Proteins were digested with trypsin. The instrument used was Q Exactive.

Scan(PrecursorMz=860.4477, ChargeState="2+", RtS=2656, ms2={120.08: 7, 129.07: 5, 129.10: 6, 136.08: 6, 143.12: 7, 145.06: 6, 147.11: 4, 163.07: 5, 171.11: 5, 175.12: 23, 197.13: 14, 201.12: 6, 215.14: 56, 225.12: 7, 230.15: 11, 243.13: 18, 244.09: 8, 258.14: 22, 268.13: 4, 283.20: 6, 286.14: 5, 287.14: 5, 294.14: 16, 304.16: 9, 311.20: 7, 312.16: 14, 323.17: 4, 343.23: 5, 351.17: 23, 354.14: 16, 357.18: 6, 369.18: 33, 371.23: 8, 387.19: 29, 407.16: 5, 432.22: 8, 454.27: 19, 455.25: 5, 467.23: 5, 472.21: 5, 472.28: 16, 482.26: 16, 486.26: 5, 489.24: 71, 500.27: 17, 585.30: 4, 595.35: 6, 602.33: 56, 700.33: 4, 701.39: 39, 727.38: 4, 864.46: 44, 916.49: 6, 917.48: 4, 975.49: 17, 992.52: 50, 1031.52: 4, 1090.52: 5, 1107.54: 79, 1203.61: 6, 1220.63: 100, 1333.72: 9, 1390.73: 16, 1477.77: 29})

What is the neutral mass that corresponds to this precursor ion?
M = (m/z − 1.00728) × 2 = 1718.881 Da.

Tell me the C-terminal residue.
That is arginine (R).

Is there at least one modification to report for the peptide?
Modifications to report: none.

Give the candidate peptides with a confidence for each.
- EISGILDQYVIGQER: very high

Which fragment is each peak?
{"y10+": 1220.63, "y9+": 1107.54, "y4+": 489.24, "y5+": 602.33, "a2+": 215.14, "y8+": 992.52, "y7+": 864.46, "y6+": 701.39, "b4-H2O+": 369.18, "b4+": 387.19, "y13+": 1477.77, "y1+": 175.12, "int ISG": 258.14, "b2+": 243.13, "y8-NH3+": 975.49, "b5+": 500.27, "y12+": 1390.73, "a5+": 472.28, "b5-H2O+": 482.26, "b3-H2O+": 312.16, "y2+": 304.16, "y11+": 1333.72, "int ISGI": 371.23, "int DQ": 244.09, "y3+": 432.22, "int GI-CO": 143.12, "b2-H2O+": 225.12, "int LDQ": 357.18, "b6-H2O+": 595.35, "imm Y": 136.08, "y10-NH3+": 1203.61, "int IS": 201.12, "int SG": 145.06, "y4-NH3+": 472.21, "y2-NH3+": 287.14, "int DQY": 407.16, "int GI": 171.11, "y9-NH3+": 1090.52, "y5-NH3+": 585.30}

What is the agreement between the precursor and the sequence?
A theoretical m/z of 860.4492 puts the error at -1.8 ppm.